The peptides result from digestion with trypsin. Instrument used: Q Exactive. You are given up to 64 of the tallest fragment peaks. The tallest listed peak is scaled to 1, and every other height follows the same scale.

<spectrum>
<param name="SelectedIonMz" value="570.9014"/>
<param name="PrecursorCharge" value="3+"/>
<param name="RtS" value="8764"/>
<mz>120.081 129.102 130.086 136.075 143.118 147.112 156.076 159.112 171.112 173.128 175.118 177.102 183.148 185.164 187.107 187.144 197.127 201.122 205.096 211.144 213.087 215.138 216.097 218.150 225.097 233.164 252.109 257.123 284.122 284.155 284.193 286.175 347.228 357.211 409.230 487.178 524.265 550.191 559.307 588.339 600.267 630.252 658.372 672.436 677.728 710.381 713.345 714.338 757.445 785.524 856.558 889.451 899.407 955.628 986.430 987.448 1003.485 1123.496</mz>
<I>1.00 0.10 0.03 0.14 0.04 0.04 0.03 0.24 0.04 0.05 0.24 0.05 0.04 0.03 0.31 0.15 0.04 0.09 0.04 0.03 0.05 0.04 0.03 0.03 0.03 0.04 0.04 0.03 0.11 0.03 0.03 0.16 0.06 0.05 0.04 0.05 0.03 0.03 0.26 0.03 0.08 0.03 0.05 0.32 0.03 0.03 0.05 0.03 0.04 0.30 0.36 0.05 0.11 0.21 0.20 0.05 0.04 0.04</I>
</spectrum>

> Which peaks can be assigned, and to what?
[(175.118, "y1"), (487.178, "y3"), (600.267, "y4"), (713.345, "y5"), (899.407, "y7"), (986.430, "y8"), (1123.496, "y9"), (205.096, "b2"), (177.102, "a2"), (120.081, "F immonium"), (136.075, "Y immonium")]

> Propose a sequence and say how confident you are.
FGSFC(+45.99)HSADILC(+45.99)YR
Probability correct: 99%
Next best: none

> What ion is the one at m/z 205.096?
m/z 205.096, ion b2, the first 2 residues (FG), charge 1+.

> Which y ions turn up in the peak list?
y1, y3, y4, y5, y7, y8 and y9.